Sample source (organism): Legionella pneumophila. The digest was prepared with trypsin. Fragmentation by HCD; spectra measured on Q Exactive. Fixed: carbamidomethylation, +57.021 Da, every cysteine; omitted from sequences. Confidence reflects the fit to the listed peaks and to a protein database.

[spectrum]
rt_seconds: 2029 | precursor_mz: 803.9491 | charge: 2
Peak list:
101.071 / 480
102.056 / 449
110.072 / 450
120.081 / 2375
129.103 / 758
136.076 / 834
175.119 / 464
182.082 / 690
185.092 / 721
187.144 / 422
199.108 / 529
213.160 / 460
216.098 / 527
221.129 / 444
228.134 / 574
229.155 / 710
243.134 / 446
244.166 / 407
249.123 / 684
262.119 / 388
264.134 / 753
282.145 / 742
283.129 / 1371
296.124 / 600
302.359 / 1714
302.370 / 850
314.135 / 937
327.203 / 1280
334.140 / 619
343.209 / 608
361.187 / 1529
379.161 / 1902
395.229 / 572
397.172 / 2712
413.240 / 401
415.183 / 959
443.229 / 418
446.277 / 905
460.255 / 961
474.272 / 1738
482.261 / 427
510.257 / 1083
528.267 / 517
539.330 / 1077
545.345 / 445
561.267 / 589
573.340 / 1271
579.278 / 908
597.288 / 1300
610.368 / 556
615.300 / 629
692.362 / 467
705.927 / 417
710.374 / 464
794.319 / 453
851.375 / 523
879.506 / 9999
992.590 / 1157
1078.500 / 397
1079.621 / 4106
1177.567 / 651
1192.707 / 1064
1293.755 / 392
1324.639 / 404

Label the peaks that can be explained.
mz,ion
175.119,y1
343.209,y3
539.330,y5
610.368,y6
879.506,y9
992.590,y10
1079.621,y11
1192.707,y12
1293.755,y13
314.135,b3
415.183,b4
528.267,b5
615.300,b6
296.124,b3-H2O
397.172,b4-H2O
510.257,b5-H2O
597.288,b6-H2O
710.374,b7-H2O
185.092,a2
199.108,int PT
413.240,int PTTI

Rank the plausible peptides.
N[Deamidated]PTTISLPTAAPVPAR, very likely

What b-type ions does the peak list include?
b3, b4, b5 and b6.

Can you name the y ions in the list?
y1, y3, y5, y6, y9, y10, y11, y12 and y13.

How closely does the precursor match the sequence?
Against the calculated m/z of 803.9436, the error is +6.9 ppm.

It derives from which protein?
Peptidoglycan DD-metalloendopeptidase family protein (JBK99_07240, A0AAN5Q3F3), residues 427 to 442; number of other genes with the same peptide: 5.